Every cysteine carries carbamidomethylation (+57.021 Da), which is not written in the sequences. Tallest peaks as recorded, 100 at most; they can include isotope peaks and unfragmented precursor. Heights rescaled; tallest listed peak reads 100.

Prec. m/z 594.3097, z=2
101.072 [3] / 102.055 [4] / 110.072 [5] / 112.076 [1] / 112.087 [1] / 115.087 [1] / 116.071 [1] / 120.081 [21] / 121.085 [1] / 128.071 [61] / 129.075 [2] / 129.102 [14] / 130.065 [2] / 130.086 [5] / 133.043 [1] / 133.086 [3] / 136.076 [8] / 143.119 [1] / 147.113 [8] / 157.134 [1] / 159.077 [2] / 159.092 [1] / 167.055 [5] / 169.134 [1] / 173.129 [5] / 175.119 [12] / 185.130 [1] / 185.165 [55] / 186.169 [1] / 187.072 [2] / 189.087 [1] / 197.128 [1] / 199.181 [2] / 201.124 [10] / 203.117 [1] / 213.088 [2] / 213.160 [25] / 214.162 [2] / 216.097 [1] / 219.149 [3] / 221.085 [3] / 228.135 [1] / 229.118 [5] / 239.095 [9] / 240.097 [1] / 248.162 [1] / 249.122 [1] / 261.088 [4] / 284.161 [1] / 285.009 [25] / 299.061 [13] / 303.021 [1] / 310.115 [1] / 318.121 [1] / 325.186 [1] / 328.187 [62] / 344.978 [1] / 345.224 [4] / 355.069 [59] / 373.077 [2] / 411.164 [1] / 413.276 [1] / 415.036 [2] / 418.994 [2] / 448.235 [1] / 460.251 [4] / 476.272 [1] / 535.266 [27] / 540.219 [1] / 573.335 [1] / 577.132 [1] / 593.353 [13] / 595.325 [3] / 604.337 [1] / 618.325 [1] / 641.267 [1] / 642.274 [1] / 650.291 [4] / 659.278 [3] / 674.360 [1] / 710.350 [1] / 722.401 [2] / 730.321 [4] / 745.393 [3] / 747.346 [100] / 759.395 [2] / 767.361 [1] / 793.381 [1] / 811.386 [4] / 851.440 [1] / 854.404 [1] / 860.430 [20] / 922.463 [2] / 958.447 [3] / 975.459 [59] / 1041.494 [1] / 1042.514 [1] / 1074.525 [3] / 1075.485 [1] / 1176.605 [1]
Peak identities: 175.119 [y1], 448.235 [y3], 535.266 [y4], 650.291 [y5], 747.346 [y6], 860.430 [y7], 975.459 [y8], 1074.525 [y9], 213.160 [b2], 328.187 [b3], 318.121 [y2-NH3], 730.321 [y6-NH3], 185.165 [a2], 173.129 [internal SL-CO], 201.124 [internal SL], 213.088 [internal PD], 229.118 [internal DL], 112.087 [immonium R-NH3], 133.043 [immonium C(cam)], 186.169 [a2 M+1], 214.162 [b2 M+1]
Leading candidate: LVDLPDSLCR, probability 99%
Modified residues: only the fixed ones; Chemical formula: C50H86N14O17S; Monoisotopic mass: 1186.6016 Da; Precursor mass error: +2.7 ppm; Bonds covered: 8 of 9; Protein match: Nucleoside diphosphate kinase, putative (Tb09.211.2560, Q38DQ0); Position in protein: 125-134; Species: Trypanosoma brucei; Observed mass: 1186.605 Da

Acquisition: The biological material was derived from Trypanosoma brucei. The sample: material: cells; time: bloodstream form. Digestion enzyme: trypsin. Spectra were acquired on Q Exactive. Multiply charged fragments may be listed at their singly charged m/z, since the data were charge-deconvoluted.